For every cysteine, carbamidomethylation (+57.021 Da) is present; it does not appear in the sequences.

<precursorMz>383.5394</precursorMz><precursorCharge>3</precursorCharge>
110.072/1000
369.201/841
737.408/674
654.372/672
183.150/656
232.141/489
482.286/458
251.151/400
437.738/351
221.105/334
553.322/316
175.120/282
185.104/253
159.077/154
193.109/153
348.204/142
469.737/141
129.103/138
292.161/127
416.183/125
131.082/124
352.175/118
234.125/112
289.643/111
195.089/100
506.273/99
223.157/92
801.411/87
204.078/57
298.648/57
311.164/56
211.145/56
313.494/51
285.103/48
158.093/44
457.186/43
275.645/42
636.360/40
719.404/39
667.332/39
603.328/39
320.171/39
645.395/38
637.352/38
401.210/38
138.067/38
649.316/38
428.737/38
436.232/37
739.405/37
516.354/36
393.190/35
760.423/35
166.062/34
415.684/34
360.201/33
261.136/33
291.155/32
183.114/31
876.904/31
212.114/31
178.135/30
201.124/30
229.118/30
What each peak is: 175.120 -> y1 +R | 232.141 -> y2 +G | 369.201 -> y3 +H | 185.104 -> y3++ | 482.286 -> y4 +L | 553.322 -> y5 +A | 654.372 -> y6 +T | 801.411 -> y7 +M[+15.9949] | 401.210 -> y7++ | 469.737 -> y8++ +H | 313.494 -> y8+++ | 211.145 -> b2 +PL | 348.204 -> b3 +H | 298.648 -> b5++ +M[+15.9949]T | 667.332 -> b6 +A | 158.093 -> y1-NH3 | 352.175 -> y3-NH3 | 636.360 -> y6-H2O | 737.408 -> y7-CH4SO | 437.738 -> y8-CH4SO++ | 289.643 -> b5-H2O++ | 603.328 -> b6-CH4SO | 649.316 -> b6-H2O | 183.150 -> a2 | 195.089 -> int HG | 223.157 -> int LH-CO | 251.151 -> int LH | 285.103 -> int HM[+15.9949] | 457.186 -> int HM[+15.9949]TA | 110.072 -> Imm-H
Peptide call: PLHM[+15.9949]TALHGR (confident, 99%)
Elemental formula: C49H81N17O13S | Calculated monoisotopic mass: 1147.5920 Da | Mass error: +3.8 ppm | Cleavages seen: 8 of 9 | Protein match: Serine/threonine-protein phosphatase 6 regulatory ankyrin repeat subunit A (ANKRD28, O15084) | Protein positions: 309-318 | Species: Homo sapiens | Order not fixed by the main ion series: P1-L2

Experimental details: The sample originates from Homo sapiens. Ions fragmented via HCD.